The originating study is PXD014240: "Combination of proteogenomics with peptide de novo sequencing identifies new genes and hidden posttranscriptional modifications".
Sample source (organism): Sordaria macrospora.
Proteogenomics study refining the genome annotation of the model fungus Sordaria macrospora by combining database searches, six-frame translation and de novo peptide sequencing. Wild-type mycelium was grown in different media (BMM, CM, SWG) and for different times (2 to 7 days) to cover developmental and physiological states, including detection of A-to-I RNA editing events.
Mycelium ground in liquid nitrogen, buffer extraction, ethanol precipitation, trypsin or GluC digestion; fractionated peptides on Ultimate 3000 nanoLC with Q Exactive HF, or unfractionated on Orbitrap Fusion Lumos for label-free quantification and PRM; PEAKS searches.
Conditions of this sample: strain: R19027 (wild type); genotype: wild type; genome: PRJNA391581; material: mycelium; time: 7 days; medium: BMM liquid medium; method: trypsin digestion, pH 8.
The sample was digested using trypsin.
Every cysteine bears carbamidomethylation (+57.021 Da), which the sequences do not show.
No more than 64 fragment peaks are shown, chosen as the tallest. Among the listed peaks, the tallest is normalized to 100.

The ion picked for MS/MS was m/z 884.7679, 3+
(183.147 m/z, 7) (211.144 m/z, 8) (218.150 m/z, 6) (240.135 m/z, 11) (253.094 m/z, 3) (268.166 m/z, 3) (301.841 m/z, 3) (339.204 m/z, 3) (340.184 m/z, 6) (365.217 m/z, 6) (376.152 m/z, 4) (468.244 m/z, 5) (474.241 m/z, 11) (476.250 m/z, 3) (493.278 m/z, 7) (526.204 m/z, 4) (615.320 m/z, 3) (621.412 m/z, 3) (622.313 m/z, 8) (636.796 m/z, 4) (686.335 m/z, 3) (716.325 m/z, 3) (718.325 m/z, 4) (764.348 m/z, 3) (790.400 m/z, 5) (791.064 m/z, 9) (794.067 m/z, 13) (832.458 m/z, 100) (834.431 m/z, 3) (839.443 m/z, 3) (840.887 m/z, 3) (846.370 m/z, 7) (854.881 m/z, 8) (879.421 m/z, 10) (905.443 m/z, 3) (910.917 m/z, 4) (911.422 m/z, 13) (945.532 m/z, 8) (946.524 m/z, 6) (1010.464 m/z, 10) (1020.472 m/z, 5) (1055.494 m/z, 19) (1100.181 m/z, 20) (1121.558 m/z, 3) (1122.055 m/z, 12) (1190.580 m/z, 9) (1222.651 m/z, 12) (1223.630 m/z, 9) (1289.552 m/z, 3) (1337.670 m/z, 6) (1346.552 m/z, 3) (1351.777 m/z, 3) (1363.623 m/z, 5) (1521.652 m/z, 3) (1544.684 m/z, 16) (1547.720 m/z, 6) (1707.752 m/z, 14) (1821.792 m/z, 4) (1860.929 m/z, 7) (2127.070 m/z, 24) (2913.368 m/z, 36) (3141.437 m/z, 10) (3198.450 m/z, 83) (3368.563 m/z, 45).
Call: WSHDYRPLPYDGGYLPIEQFAK, very high, 99%
Monoisotopic mass: 2651.2809 Da
Precursor mass error: +0.4 ppm
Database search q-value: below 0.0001
Species: Sordaria macrospora
Residues the ladder does not order: W1-H3, Y5-L8, P9-Y10, P16-I17, A21-K22
Ions assigned: 218.15: y(2), 340.18: int(PIE), 365.22: y(3), 468.24: int(PIEQ), 476.25: y(4)-NH3, 493.28: y(4), 526.20: b(4), 622.31: y(5), 764.35: b(13)-NH3++, 790.40: y(14)-H2O++, 832.46: y(7), 910.92: b(15)++, 945.53: y(8), 1055.49: b(8), 1121.56: y(19)++, 1222.65: y(11), 1337.67: y(12), 1544.68: b(13), 1707.75: b(14), 2127.07: y(18)